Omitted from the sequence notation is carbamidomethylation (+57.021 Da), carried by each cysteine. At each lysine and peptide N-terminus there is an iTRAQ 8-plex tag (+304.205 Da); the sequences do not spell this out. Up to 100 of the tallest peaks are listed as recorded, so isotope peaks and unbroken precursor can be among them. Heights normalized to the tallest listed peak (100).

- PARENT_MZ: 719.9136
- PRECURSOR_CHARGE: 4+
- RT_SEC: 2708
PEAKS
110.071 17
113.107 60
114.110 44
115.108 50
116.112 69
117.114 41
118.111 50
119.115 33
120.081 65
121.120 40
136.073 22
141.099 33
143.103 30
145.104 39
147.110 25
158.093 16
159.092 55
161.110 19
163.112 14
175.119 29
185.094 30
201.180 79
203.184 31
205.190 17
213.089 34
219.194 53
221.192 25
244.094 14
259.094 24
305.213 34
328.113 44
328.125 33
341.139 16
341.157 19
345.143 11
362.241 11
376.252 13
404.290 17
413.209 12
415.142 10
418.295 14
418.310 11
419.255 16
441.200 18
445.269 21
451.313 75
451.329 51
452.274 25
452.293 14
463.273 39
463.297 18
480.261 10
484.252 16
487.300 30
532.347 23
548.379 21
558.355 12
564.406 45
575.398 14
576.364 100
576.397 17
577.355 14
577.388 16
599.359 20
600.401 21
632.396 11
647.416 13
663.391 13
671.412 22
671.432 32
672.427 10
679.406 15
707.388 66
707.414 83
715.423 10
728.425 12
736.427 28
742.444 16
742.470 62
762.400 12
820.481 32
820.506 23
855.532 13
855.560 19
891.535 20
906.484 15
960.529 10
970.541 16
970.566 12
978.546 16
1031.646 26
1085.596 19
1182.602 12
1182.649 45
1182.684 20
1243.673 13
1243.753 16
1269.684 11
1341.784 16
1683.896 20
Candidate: FFKPN[Deamidated]VEPDQLTTWLK
Assignment confidence: tentative, 55%
Other possibilities: FFKPNVEPDQ[Deamidated]LTTWLK [doubtful, 20%]
Too few site-determining ions to place the modification firmly.
Fragment matches under the best match: 113.107 = reporter ion; 114.110 = reporter ion; 115.108 = reporter ion; 116.112 = reporter ion; 117.114 = reporter ion; 118.111 = reporter ion; 119.115 = reporter ion; 121.120 = reporter ion; 159.092 = Imm-W; 305.213 = intact tag; 451.313 = y(1); 452.274 = b(1); 564.406 = y(2); 599.359 = b(2); 663.391 = b(6)-NH3^2; 715.423 = prec-H2O^4; 736.427 = b(7)^2; 906.484 = b(10)^2; 1031.646 = b(3); 1243.753 = b(5); 1683.896 = b(9)

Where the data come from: Sampled organism(s): Arachis hypogaea. The sample: run type: fraction series; material: shell; extract: high-pH reversed-phase peptide fraction; itraq channels: mixed treatment conditions. The protease used was trypsin. Note that the instrument was TripleTOF 5600.